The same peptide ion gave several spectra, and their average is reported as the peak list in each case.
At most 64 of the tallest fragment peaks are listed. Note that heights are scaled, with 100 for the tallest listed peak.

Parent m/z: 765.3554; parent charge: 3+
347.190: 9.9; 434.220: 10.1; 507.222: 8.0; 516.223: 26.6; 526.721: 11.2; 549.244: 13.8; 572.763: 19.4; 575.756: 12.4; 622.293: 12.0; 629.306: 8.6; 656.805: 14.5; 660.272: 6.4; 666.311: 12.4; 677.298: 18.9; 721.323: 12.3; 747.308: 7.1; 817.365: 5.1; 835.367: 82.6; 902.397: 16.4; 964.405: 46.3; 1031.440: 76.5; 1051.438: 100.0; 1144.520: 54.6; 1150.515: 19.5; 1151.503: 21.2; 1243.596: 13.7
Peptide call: KLEEEGTDEIVSEASQDSAEK (secure)
Modifications: none
Chemical formula: C93H152N24O43
Theoretical neutral mass: 2293.0445 Da
Share of listed intensity explained: 96%
Cleavages seen: 11 of 20
Order taken from the database: K1-E5, G6-D8, A14-S15, A19-K21
Assigned peaks:
347.190	y3
434.220	y4
507.222	b9-H2O^2+
516.223	b9^2+
549.244	y5
572.763	b10^2+
575.756	y11^2+
622.293	b11^2+
629.306	b5
656.805	b12-H2O^2+
660.272	y6-NH3
677.298	y6
721.323	b13-H2O^2+
747.308	y7-NH3
817.365	y8-H2O
835.367	y8
902.397	b8
964.405	y9
1031.440	b9
1051.438	y10
1144.520	b10
1150.515	y11
1151.503	y11 M+1
1243.596	b11

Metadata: The sample comes from Zea mays. Fragmentation was carried out by CID.